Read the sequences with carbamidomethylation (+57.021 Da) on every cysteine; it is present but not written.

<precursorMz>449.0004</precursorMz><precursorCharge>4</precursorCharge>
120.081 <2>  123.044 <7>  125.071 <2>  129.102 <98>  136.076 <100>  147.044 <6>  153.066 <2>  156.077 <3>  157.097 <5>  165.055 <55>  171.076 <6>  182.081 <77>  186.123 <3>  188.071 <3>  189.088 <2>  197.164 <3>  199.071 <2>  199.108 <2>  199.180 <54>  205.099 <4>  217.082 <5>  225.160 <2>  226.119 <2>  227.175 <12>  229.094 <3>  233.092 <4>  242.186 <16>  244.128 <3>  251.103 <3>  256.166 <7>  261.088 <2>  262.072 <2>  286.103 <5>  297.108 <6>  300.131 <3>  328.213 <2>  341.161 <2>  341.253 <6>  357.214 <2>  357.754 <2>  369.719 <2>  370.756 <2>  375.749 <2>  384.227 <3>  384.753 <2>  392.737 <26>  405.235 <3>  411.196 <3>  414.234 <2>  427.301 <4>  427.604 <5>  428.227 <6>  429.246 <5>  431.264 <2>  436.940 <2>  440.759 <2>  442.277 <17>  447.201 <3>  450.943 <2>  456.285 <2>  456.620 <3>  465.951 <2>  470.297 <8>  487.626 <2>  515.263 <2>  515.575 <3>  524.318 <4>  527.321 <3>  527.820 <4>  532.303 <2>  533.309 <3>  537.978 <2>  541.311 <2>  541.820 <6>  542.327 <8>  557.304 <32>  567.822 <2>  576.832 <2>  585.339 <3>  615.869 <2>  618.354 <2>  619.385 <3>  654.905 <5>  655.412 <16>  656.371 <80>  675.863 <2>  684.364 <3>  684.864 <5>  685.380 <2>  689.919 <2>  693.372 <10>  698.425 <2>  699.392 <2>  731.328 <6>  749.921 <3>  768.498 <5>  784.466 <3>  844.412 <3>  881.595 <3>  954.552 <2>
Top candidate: LIKDGKLIKNNASTDY
Probability correct: 0.99
Runners-up: n/a
PTMs: none; Elemental formula: C79H133N21O26; Error: -0.3 ppm; Matched intensity: 37%; Protein's organism: Homo sapiens; Order not fixed by the main ion series: K3-D4, K9-N11
Fragment annotation: 136.08 (immonium Y), 182.08 (y_1), 199.18 (a_2), 227.18 (b_2), 297.11 (y_2), 300.13 (internal NNA), 328.21 (b_6 2+), 357.21 (internal IKD), 375.75 (b_7-H2O 2+), 384.75 (b_7 2+), 414.23 (internal IKDG), 428.23 (internal KNNA), 429.25 (internal KDGK), 436.94 (b_12 3+), 465.95 (b_13 3+), 470.30 (b_4), 527.32 (b_5), 537.98 (b_15 3+), 619.39 (b_11 2+), 654.91 (b_12 2+), 655.41 (b_6), 689.92 (b_13-NH3 2+), 698.43 (b_13 2+), 768.50 (b_7), 881.60 (b_8)

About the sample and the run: The sample derives from Homo sapiens. Anti-HA immunoprecipitation from HEK 293T cells; S-trap digestion with chymotrypsin, reduction and alkylation, Oasis HLB cleanup; nanoAcquity nanoLC on Q Exactive Plus, DDA Top10; Proteome Discoverer search for arginine methylation. Recorded for this sample: strain: HEK 293T; extract: chymotrypsin digest. The digest was prepared with chymotrypsin. The fragments were produced by HCD.